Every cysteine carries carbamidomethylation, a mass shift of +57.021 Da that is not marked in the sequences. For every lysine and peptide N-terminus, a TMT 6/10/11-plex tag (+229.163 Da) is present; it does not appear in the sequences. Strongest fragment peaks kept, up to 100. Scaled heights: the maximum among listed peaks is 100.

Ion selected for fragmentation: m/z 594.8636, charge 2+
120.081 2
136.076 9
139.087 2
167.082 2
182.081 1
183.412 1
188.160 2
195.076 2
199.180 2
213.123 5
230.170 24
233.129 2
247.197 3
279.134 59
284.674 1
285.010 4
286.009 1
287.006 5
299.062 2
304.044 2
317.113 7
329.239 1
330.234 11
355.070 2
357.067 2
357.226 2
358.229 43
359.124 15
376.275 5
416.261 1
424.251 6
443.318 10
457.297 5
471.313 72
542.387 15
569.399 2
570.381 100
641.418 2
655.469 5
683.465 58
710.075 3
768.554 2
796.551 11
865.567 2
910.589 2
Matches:
#1 QLVLLNPY: high
PTMs: only the fixed ones
Monoisotopic mass: 1187.7117 Da
Mass error: +0.8 ppm
Share of listed intensity explained: 82%
Bonds covered: 7 of 7
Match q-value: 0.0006
Protein match: Tetratricopeptide repeat protein 36 (Ttc36, Q8VBW8)
Position in protein: 157-164
Organism: Mus musculus
Stretches of unproven order: none
Interpreted peaks: y1 182.081 | y2 279.134 | b1 358.229 | b2 471.313 | b3 570.381 | b4 683.465 | b5 796.551 | b6 910.589 | a1 330.234 | a2 443.318 | a3 542.387 | a4 655.469 | a5 768.554 | immonium Y 136.076 | intact tag 230.170

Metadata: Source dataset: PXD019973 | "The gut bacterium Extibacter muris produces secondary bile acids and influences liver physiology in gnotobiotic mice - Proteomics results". The sample derives from Mus musculus. Conditions of this sample: material: liver. The proteins had been digested by trypsin. Instrument used: Q Exactive HF.